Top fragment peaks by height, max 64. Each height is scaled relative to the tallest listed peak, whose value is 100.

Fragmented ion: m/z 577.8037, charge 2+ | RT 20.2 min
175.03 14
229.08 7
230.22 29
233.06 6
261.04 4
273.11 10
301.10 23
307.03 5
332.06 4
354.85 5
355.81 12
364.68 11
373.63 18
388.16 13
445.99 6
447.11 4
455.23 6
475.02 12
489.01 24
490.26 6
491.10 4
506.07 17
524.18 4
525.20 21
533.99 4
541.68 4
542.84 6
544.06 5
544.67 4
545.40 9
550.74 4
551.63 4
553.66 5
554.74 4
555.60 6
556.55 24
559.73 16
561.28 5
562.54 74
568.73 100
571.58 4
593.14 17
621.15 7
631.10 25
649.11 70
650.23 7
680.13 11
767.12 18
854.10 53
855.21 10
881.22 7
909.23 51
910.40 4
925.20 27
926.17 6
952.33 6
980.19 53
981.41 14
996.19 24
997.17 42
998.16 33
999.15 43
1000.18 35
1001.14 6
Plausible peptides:
1. (tmt)-ASSSSPYAR: 0.99
Modified residues: a TMT 6/10/11-plex tag on the N-terminus
Molecular formula: C46[13C]4H80N13[15N]O17
Calculated monoisotopic mass: 1153.5930 Da
Precursor mass error: -0.2 ppm
Intensity explained: 50%
Bonds covered: 7 of 8
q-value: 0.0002
Taxon: Mus musculus
Measured neutral mass: 1153.593 Da
Order taken from the database: P6-Y7
Annotation: y1+ (175.03), y2-NH3+ (229.08), a1+ (273.11), b1+ (301.10), b2+ (388.16), b3+ (475.02), y4-NH3+ (489.01), y4+ (506.07), precursor-H2O++ (568.73), y5+ (593.14), a5+ (621.15), b5-H2O+ (631.10), b5+ (649.11), b5+ iso1 (650.23), y6+ (680.13), y7+ (767.12), y8+ (854.10), y8+ iso1 (855.21), a7+ (881.22), b7+ (909.23), b7+ iso1 (910.40), a8+ (952.33), b8+ (980.19)

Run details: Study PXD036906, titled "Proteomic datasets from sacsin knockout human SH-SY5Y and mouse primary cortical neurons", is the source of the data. This sample is of Mus musculus origin. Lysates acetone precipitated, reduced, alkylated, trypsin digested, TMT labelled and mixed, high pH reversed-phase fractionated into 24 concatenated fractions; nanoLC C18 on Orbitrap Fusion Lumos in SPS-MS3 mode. The proteins were cleaved with trypsin. For these spectra the fragmentation method was CID. MS2 resolution: low (0.5 m/z tolerance).